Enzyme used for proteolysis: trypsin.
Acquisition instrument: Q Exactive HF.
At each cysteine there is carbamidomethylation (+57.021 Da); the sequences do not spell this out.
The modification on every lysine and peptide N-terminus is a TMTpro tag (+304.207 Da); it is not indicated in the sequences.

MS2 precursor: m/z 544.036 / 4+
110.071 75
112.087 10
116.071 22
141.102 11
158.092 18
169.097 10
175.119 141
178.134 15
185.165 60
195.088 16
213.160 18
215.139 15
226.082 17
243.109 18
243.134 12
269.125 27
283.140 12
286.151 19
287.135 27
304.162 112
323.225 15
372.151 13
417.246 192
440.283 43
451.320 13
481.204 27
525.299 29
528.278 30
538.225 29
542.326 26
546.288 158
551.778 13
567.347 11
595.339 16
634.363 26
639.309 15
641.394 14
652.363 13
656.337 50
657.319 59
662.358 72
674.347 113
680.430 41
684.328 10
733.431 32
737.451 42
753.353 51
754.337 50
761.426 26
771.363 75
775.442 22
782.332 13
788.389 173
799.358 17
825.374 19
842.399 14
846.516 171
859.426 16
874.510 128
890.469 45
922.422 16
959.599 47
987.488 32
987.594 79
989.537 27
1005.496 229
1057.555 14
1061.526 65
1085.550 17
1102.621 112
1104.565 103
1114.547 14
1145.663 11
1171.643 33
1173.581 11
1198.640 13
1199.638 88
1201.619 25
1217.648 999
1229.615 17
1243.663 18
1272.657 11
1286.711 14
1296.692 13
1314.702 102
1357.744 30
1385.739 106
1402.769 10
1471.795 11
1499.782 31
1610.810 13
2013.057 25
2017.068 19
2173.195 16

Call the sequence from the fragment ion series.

Charge 4+ and m/z 544.036 put the neutral mass of the precursor at 2172.115 Da.

y fragments, read from the C-terminus, starting with one water and one proton (19.018):
y1 175.119: +156.101 = R
y2 304.162: +129.043 = E
y3 417.246: +113.084 = L/I
y4 546.288: +129.042 = E
y5 674.347: +128.059 = Q
y6 788.389: +114.042 = N
y7 859.426: +71.037 = A
Subtract the last y ion from the whole peptide (MH+): 1313.70 = a gap, left open

b ions, from the N-terminus, starting at a proton (1.007):
b 680.430: +679.423 = a gap, left open
b 737.451: +57.021 = G
b 874.510: +137.059 = H
b 987.594: +113.084 = L/I
b 1102.621: +115.027 = D
b 1217.648: +115.027 = D
b 1314.702: +97.054 = P
b 1385.739: +71.037 = A
b 1499.782: +114.043 = N

These singly charged ions give only part of the sequence: <679.423>GHLDDPANQELER. I and L are not distinguished.

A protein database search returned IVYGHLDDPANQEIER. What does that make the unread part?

The gap of 679.423 is [+304.2071]-IVY, calculated 679.423.
Peptide mass: 2172.114 Da (calculated).

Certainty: secure, 99%
Identified fragments: {"110.071": "imm(H)", "112.087": "imm(R-NH3)", "141.102": "internal PA-CO", "158.092": "y1-NH3", "169.097": "internal PA", "175.119": "y1", "195.088": "internal GH", "215.139": "internal EI-CO", "243.109": "internal NQ", "243.134": "internal EI", "283.140": "internal PAN", "286.151": "y2-H2O", "287.135": "y2-NH3", "304.162": "y2", "372.151": "internal NQE", "417.246": "y3", "481.204": "internal HLDD", "528.278": "y4-H2O", "546.288": "y4", "656.337": "y5-H2O", "657.319": "y5-NH3", "674.347": "y5", "680.430": "b3", "737.451": "b4", "771.363": "y6-NH3", "788.389": "y6", "842.399": "y7-NH3", "846.516": "a5", "859.426": "y7", "874.510": "b5", "959.599": "a6", "987.594": "b6", "1102.621": "b7", "1199.638": "b8-H2O", "1217.648": "b8", "1286.711": "a9", "1296.692": "b9-H2O", "1314.702": "b9", "1357.744": "a10", "1385.739": "b10", "1471.795": "a11", "1499.782": "b11", "1610.810": "b12-NH3"}